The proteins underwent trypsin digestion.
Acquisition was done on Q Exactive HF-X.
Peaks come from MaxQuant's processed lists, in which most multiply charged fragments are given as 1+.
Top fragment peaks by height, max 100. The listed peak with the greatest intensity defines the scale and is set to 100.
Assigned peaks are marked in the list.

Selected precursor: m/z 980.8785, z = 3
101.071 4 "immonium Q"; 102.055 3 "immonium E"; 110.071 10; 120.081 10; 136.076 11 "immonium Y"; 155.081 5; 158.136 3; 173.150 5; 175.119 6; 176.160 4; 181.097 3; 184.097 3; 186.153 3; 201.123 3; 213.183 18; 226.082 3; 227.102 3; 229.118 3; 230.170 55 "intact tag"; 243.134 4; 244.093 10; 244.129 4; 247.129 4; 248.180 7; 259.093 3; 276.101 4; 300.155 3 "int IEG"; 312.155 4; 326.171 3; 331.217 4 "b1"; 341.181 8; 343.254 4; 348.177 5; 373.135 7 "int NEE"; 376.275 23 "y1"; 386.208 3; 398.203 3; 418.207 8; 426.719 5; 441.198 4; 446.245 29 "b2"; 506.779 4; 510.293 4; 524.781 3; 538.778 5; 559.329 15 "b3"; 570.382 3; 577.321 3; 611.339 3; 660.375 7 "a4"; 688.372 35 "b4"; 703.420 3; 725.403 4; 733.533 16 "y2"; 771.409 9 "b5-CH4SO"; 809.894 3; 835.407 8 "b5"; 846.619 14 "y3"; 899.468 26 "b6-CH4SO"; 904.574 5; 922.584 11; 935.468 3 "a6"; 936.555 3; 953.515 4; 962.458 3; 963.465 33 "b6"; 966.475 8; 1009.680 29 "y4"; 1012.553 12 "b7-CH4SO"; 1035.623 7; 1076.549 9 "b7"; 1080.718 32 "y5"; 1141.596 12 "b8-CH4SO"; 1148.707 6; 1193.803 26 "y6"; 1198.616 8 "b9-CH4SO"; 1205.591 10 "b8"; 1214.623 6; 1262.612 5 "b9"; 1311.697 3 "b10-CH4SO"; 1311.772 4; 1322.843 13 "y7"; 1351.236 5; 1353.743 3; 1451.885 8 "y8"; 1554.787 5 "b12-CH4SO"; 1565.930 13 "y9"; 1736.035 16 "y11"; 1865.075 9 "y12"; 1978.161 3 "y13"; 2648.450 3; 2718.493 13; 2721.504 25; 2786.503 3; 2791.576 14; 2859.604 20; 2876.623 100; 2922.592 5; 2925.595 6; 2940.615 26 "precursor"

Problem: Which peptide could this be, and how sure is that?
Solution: (tmt)-TDLEM(ox)QIEGLNEELAYLK(tmt)K(tmt), confident

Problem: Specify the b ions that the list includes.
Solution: b1, b2, b3, b4, b5, b6, b7, b8 and b9.

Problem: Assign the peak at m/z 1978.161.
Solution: Peak at m/z 1978.161, assigned y13: the last 13 residues (IEGLNEELAYLKK), charge 1+.